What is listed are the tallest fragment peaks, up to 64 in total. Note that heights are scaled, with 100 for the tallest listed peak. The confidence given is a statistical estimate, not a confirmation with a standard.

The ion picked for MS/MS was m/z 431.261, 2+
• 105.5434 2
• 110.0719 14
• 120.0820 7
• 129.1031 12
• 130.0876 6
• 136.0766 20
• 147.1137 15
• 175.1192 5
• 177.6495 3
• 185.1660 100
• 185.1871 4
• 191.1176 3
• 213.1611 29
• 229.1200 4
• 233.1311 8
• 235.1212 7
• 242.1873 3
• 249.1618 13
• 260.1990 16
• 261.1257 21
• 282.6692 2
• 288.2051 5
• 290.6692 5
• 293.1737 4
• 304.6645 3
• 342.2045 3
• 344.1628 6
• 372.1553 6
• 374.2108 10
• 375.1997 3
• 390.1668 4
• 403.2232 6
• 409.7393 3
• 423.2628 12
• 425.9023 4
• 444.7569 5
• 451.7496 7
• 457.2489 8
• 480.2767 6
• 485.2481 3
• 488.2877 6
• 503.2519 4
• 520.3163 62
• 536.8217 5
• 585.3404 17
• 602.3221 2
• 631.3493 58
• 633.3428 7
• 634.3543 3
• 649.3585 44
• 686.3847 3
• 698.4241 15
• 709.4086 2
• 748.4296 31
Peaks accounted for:
147.11  y1 +K
260.20  y2 +I
423.26  y3 +Y
520.32  y4 +P
649.36  y5 +E
748.43  y6 +V
213.16  b2 +LV
342.20  b3 +E
602.32  b5 +PY
129.10  y1-H2O
130.09  y1-NH3
242.19  y2-H2O
631.35  y5-H2O
185.17  a2
229.12  internal VE
372.16  internal EPY-H2O
390.17  internal EPY
503.25  internal EPYI
136.08  immonium Y
Proposed peptide: LVEPYIK
ID confidence: almost certain
Formula: C42H68N8O11; Calculated monoisotopic mass: 860.5008 Da; Observed mass: 860.507 Da
Likely co-fragmented peptide: PYIPHTPAEIR/3 at m/z 431.91, with y1 175.12, b2 261.13, y2 288.21, b3 374.21, y4 488.29, y5 585.34, y6 686.38

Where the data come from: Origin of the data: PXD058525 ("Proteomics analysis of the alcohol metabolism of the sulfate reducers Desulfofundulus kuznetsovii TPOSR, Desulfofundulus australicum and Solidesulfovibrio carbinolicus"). Experimental condition: material: cells; genotype: wild type; treatment: electron donor: ethanol; dose: 20 mM; medium: sulfate basal medium with cobalt and vitamin B12; time: mid-exponential phase. The sample was digested using trypsin. Peptides were fragmented with HCD and the spectra were recorded on Orbitrap Exploris 480.